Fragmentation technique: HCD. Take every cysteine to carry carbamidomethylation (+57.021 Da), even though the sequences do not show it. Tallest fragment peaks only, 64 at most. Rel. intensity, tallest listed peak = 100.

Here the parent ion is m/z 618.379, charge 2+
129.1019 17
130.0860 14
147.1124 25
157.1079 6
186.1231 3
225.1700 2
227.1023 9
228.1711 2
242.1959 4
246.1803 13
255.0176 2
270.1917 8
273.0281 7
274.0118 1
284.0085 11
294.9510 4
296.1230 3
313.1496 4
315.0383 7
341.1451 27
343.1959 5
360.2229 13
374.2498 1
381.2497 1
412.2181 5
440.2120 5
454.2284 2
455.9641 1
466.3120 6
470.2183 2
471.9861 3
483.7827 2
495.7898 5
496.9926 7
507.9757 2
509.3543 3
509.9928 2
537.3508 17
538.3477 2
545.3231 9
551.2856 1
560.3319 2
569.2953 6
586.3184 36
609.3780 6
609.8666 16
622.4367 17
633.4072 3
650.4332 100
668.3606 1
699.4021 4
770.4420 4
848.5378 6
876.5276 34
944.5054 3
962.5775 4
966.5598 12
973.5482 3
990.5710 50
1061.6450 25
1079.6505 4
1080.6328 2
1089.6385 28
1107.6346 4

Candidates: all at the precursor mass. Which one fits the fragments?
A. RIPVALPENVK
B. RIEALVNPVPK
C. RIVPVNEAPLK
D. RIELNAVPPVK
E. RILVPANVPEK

A, peptide RIPVALPENVK. Matches (b and y ions) = 19 for A, 7 for B, 9 for C, 10 for D and 9 for E.

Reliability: 99%
Fragment matches: 650.43 [b6], 990.57 [b9], 586.32 [y5], 876.53 [b8], 1089.64 [b10], 341.15 [internal PEN], 1061.65 [a10], 147.11 [y1], 622.44 [a6], 129.10 [y1-H2O], 537.35 [b5], 609.87 [p-NH3^2], 130.09 [y1-NH3], 246.18 [y2], 360.22 [y3], 966.56 [y9], 545.32 [b10^2], 227.10 [internal PE], 270.19 [b2], 569.30 [y5-NH3], 848.54 [a8], 466.31 [b4], 440.21 [internal PENV], 343.20 [y3-NH3], 495.79 [b9^2], 962.58 [a9], 699.40 [y6], 770.44 [y7], 242.20 [a2], 1079.65 [y10], 633.41 [b6-NH3], 509.35 [a5], 973.55 [b9-NH3], 454.23 [internal LPEN], 228.17 [y2-H2O], 483.78 [y9^2], 381.25 [internal IPVA], 374.25 [b7^2]